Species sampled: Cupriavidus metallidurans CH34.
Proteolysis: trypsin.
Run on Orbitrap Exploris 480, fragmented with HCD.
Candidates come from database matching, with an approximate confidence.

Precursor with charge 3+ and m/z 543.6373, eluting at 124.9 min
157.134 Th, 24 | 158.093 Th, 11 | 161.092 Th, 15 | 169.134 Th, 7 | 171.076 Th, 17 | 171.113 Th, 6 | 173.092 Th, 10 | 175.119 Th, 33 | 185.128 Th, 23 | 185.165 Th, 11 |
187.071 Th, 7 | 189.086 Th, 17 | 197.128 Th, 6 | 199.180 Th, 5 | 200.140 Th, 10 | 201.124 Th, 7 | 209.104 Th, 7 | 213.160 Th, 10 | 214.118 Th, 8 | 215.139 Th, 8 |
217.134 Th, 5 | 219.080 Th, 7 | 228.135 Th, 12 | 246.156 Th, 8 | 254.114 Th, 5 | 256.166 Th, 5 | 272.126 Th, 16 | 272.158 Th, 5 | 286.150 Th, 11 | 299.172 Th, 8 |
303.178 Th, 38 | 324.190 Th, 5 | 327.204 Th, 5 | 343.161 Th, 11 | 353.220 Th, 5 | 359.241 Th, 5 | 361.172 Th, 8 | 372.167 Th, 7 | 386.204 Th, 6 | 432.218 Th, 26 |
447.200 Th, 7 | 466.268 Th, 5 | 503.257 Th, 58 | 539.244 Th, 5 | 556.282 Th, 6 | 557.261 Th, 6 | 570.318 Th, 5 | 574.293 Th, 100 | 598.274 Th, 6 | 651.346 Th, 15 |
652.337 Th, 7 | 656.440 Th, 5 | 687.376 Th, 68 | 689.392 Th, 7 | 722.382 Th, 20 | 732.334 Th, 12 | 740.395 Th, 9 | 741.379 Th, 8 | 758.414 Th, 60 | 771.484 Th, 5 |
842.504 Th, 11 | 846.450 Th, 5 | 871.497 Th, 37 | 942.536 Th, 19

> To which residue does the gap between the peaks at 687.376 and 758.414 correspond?
The peaks are 71.038 apart, matching alanine (A) with residue mass 71.037.

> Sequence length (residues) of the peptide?
A total of 17 residues.

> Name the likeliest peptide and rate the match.
STTAVNLALALAAEGAR
Probability correct: 99%

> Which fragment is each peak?
574.293 b6
687.376 b7
758.414 b8
503.257 y5
303.178 y3
871.497 b9
175.119 y1
432.218 y4
157.134 LA-CO internal
185.128 LA internal
942.536 b10
171.076 b2-H2O
189.086 b2
272.126 b3-H2O
161.092 a2
228.135 NL internal
286.150 y3-NH3
343.161 b4-H2O
158.093 y1-NH3
173.092 TA internal
200.140 NL-CO internal
740.395 b8-H2O
246.156 y2
299.172 NLA internal
741.379 b8-NH3
361.172 b4
214.118 VN internal
187.071 EG internal
171.113 AV internal
386.204 TAVN internal
556.282 b6-H2O
557.261 b6-NH3
327.204 VNL internal
256.166 ALA internal

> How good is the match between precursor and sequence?
The expected m/z is 543.6371, making the error +0.5 ppm.